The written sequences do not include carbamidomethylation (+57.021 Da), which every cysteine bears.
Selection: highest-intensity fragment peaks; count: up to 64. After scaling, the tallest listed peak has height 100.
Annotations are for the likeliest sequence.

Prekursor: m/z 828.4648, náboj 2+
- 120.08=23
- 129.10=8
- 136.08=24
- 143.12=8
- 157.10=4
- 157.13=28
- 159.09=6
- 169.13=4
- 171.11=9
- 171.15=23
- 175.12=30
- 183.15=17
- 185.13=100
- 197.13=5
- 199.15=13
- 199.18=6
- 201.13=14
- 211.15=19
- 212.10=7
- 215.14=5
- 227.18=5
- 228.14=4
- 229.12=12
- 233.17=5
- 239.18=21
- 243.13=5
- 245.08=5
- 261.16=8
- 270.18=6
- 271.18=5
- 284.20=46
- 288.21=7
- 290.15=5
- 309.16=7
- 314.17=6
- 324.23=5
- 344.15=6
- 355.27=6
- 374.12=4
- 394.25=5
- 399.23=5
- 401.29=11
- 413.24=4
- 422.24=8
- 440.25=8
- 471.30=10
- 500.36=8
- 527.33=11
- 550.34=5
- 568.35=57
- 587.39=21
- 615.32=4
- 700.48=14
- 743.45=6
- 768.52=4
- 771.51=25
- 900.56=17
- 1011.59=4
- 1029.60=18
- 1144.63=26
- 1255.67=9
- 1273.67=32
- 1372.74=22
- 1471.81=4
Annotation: [(175.12, "y1"), (288.21, "y2"), (401.29, "y3"), (500.36, "y4"), (587.39, "y5"), (700.48, "y6"), (771.51, "y7"), (900.56, "y8"), (1029.60, "y9"), (1144.63, "y10"), (1273.67, "y11"), (1372.74, "y12"), (1471.81, "y13"), (185.13, "b2"), (284.20, "b3"), (271.18, "y2-NH3"), (1011.59, "y9-H2O"), (157.13, "a2"), (143.12, "int AV-CO"), (171.11, "int AV"), (171.15, "int VV-CO"), (199.15, "int VV"), (199.18, "int LL-CO"), (201.13, "int LS"), (227.18, "int LL"), (229.12, "int VE"), (245.08, "int ED"), (270.18, "int AVV"), (314.17, "int EAL"), (344.15, "int VED"), (374.12, "int EDE"), (399.23, "int AVVE")]
Best hit: IAVVEDEEALSVLLR
Assignment confidence: secure, 99%
Mods: none
Monoisotopic mass: 1654.9142 Da
Share of listed intensity explained: 63%
Bonds covered: 13 of 14
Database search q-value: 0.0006
Residues the ladder does not order: I1-A2

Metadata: Enzymatic digestion was performed using trypsin. Acquisition: HCD on Q Exactive.